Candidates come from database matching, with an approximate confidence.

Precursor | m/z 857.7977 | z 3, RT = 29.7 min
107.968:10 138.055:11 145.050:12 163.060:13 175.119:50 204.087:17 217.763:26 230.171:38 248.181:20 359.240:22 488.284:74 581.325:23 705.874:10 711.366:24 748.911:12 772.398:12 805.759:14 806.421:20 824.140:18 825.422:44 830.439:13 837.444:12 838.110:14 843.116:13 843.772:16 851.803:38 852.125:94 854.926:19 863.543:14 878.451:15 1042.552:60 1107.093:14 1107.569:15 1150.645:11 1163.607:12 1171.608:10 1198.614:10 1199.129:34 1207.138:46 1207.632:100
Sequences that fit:
#1 [TMT6plex]-FK[TMT6plex]EGTEMENSK[TMT6plex]DELAR 99%
Intensity explained: 54% | Protein match: Nucleotide exchange factor SIL1 (Sil1, Q6P6S4) | Protein positions: 142-157 | Organism: Rattus norvegicus | Order taken from the database: F1-E3, G4-E6, M7-E8, N9-S10, K11-D12
Peak labels:
107.968 10 ?
138.055 11 ?
145.050 12 ?
163.060 13 ?
175.119 50 y1
204.087 17 ?
217.763 26 ?
230.171 38 whole tag
248.181 20 ?
359.240 22 y3
488.284 74 y4
581.325 23 y8^2+
705.874 10 b8^2+
711.366 24 y10^2+
748.911 12 ?
772.398 12 ?
805.759 14 ?
806.421 20 b10^2+
824.140 18 ?
825.422 44 ?
830.439 13 ?
837.444 12 ?
838.110 14 ?
843.116 13 ?
843.772 16 ?
851.803 38 precursor-H2O^3+
852.125 94 precursor-NH3^3+
854.926 19 y13^2+
863.543 14 b3
878.451 15 ?
1042.552 60 b12^2+
1107.093 14 b13^2+
1107.569 15 ?
1150.645 11 b6
1163.607 12 b14^2+
1171.608 10 ?
1198.614 10 ?
1199.129 34 b15^2+
1207.138 46 ?
1207.632 100 ?

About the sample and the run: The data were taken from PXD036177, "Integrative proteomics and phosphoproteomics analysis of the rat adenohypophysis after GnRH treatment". Source organism: Rattus norvegicus. Conditions of this sample: material: adenohypophysis; multiplexed conditions: negative control and GnRH (gonadorelin) treated. enzyme=trypsin. Peptides were fragmented with HCD and the spectra were recorded on Q Exactive HF.